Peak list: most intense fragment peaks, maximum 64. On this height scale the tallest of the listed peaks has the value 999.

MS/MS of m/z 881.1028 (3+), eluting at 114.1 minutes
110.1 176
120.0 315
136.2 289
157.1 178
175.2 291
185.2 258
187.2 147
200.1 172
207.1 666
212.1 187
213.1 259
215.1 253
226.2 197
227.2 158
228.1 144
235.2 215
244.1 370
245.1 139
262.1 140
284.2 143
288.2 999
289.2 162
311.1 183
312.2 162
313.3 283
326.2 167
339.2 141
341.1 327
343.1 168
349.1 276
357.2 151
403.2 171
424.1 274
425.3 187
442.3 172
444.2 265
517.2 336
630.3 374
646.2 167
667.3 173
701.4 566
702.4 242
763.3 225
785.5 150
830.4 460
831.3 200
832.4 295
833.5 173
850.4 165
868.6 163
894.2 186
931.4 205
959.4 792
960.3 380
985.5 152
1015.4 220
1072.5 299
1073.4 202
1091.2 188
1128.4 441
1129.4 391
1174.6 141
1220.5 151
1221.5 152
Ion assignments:
288.2 → y2
959.4 → y8
207.1 → a2
701.4 → y6
830.4 → y7
1128.4 → b10
1129.4 → b10 isotope
960.3 → y8 isotope
630.3 → y5
517.2 → y4
120.0 → imm. F
1072.5 → y9
175.2 → y1
349.1 → b3
444.2 → b4-H2O
702.4 → y6 isotope
1015.4 → b9
235.2 → b2
1073.4 → y9 isotope
831.3 → y7 isotope
110.1 → imm. H
403.2 → y3
785.5 → b14^2+
Interpretation: SFNLDLMHGLPDQTLEEALNDLR
How sure: 0.99
Elemental formula: C114H181N31O39S
Precursor error: +0.5 ppm
Intensity explained: 51%
Measured neutral mass: 2640.287 Da

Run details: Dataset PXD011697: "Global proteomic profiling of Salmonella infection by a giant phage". Sample source (organism): Salmonella phage SPN3US. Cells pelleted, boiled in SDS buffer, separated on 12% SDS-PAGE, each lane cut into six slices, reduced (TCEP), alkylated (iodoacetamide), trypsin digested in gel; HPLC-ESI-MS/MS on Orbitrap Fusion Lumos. Sample conditions: material: cells; medium: M9CA medium with glucose. enzyme=trypsin. Analysis was carried out on Orbitrap Fusion Lumos. MS2 resolution: low (0.5 m/z tolerance).